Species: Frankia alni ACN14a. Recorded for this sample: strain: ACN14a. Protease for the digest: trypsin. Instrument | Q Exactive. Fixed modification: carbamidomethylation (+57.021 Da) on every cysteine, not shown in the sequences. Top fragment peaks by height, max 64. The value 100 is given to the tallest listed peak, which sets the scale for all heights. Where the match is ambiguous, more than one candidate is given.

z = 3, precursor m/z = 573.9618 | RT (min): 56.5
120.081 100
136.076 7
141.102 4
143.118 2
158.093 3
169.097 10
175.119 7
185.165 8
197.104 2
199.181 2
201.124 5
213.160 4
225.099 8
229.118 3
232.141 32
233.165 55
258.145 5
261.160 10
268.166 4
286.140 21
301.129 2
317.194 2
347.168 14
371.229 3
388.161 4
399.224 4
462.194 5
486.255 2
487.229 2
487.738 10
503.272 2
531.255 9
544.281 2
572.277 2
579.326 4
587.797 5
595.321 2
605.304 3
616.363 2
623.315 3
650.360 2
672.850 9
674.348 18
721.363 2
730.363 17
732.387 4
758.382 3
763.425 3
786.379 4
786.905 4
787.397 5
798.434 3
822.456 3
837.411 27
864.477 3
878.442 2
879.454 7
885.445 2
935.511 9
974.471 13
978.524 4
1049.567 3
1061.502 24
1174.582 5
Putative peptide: FLDGLISHYVLDDGR
Conf.: confident, 99%
Modifications: none; Calculated monoisotopic mass: 1718.8628 Da; Explained intensity: 80%; Bond coverage: 12 of 14; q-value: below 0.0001; Source protein: Serine/threonine protein phosphatase (FRAAL0280, Q0RTY8); Taxon: Frankia alni; Measured neutral mass: 1718.864 Da
Peaks accounted for:
F immonium	120.08
Y immonium	136.08
y1-NH3	158.09
y1	175.12
int(VL-CO)	185.17
int(SH-CO)	197.10
int(IS)	201.12
int(VL)	213.16
int(SH)	225.10
int(LD)	229.12
y2	232.14
a2	233.17
b2	261.16
int(LDG)	286.14
int(HY)	301.13
y3	347.17
int(GLIS)	371.23
int(SHY)	388.16
int(LDGL)	399.22
y4	462.19
int(SHYV)	487.23
y8(2+)	487.74
y9(2+)	531.26
y10(2+)	587.80
y12(2+)	672.85
y6	674.35
y13-H2O(2+)	721.36
y13(2+)	730.36
y14(2+)	786.91
y7	837.41
y8	974.47
y9	1061.50
y10	1174.58